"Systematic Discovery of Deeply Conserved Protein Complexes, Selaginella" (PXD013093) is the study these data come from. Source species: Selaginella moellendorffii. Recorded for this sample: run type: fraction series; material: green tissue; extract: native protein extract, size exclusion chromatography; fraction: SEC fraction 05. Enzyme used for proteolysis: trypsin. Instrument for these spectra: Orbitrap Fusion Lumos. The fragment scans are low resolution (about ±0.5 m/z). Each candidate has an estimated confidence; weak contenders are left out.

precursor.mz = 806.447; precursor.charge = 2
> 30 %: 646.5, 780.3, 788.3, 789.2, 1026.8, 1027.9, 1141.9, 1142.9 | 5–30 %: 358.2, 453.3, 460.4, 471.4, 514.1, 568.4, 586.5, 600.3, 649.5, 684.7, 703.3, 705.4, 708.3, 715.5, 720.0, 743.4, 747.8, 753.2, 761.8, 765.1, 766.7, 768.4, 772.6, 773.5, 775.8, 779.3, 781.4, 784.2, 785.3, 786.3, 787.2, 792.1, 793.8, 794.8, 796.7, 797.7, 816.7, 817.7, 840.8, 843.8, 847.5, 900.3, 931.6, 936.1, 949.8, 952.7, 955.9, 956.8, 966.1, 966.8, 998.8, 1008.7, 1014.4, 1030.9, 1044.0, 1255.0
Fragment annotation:
m/z 646.5: y6
m/z 816.7: y8
m/z 1026.8: y10
m/z 514.1: y10^2
m/z 1141.9: y11
m/z 1255.0: y12
m/z 684.7: y13^2
m/z 358.2: b3
m/z 471.4: b4
m/z 586.5: b5
m/z 796.7: b7
m/z 966.8: b9
m/z 1008.7: y10-H2O
m/z 453.3: b4-H2O
m/z 568.4: b5-H2O
m/z 817.7: y8 isotope
m/z 1027.9: y10 isotope
m/z 1142.9: y11 isotope
Best candidate: EDLIDPLGLGTIDLK
Confidence: probable, 90%
Modified residues: none
Molecular formula: C72H122N16O25
Theoretical neutral mass: 1610.8767 Da
Measured neutral mass: 1610.879 Da
Order not fixed by the main ion series: E1-D2, P6-L7, G8-L9, G10-K15